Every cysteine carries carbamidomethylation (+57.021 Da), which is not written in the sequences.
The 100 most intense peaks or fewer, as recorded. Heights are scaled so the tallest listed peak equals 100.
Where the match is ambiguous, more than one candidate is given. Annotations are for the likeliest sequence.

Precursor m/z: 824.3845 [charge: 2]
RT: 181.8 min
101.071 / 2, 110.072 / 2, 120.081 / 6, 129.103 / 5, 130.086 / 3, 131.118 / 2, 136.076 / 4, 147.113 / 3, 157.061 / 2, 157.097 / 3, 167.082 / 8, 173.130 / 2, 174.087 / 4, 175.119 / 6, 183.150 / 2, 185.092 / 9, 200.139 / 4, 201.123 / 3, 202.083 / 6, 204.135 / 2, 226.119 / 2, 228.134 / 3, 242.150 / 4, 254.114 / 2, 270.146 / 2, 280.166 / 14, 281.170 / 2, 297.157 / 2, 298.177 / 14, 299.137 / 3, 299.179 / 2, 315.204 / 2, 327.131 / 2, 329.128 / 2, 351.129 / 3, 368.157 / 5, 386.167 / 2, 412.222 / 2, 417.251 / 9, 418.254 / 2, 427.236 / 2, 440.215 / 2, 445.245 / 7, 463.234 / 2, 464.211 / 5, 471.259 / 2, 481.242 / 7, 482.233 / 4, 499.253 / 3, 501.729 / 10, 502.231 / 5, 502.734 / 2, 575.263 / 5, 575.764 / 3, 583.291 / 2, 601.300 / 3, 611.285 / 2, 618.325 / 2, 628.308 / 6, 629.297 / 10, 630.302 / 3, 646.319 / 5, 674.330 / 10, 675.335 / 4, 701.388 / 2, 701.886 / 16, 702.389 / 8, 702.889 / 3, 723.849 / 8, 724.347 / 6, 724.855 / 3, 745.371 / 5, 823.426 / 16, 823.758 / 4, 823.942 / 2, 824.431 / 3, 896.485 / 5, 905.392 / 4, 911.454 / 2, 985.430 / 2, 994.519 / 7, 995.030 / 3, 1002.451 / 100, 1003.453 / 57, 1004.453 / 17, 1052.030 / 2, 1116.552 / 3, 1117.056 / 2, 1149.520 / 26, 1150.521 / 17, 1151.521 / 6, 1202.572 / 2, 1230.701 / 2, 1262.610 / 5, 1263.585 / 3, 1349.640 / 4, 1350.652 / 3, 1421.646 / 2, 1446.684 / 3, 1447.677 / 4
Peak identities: [(175.119, "y1 +R"), (674.330, "y5"), (745.371, "y6 +A"), (905.392, "y7 +C"), (1002.451, "y8 +P"), (501.729, "y8²⁺"), (1149.520, "y9 +F"), (575.263, "y9²⁺"), (1262.610, "y10 +L"), (1349.640, "y11 +S"), (1446.684, "y12 +P"), (723.849, "y12²⁺"), (202.083, "b2 +NS"), (299.137, "b3 +P"), (386.167, "b4 +S"), (499.253, "b5 +L"), (646.319, "b6 +F"), (985.430, "y8-NH3"), (368.157, "b4-H2O"), (481.242, "b5-H2O"), (628.308, "b6-H2O"), (629.297, "b6-NH3"), (174.087, "a2"), (471.259, "a5"), (618.325, "a6"), (157.097, "SP-CO internal"), (167.082, "SP-H2O internal"), (173.130, "SL-CO internal"), (185.092, "SP internal"), (201.123, "SL internal"), (280.166, "PSL-H2O internal"), (298.177, "PSL internal"), (329.128, "PCA internal"), (445.245, "PSLF internal"), (120.081, "imm F"), (281.170, "PSL-H2O internal+i"), (299.179, "PSL internal+i"), (502.231, "y8²⁺+i"), (502.734, "y8²⁺+2i"), (575.764, "y9²⁺+i"), (630.302, "b6-NH3+i"), (675.335, "y5+i"), (724.347, "y12²⁺+i"), (724.855, "y12²⁺+2i"), (1003.453, "y8+i"), (1004.453, "y8+2i"), (1150.521, "y9+i"), (1151.521, "y9+2i"), (1350.652, "y11+i"), (1447.677, "y12+i")]
Assignment: NSPSLFPCAPLCER
Match confidence: 99%
Modifications: only the fixed ones; Calculated monoisotopic mass: 1646.7545 Da; Precursor error: -0.0 ppm; Protein: ERBB receptor feedback inhibitor 1 (ERRFI1, Q9UJM3); Protein positions: 135-148; Observed mass: 1646.754 Da; Residues the ladder does not order: N1-S2, P10-E13

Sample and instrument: Source organism: Homo sapiens. Sample details: material: cell line; strain: A2780CP70. Protein digestion was performed with trypsin. The spectra were recorded with HCD fragmentation.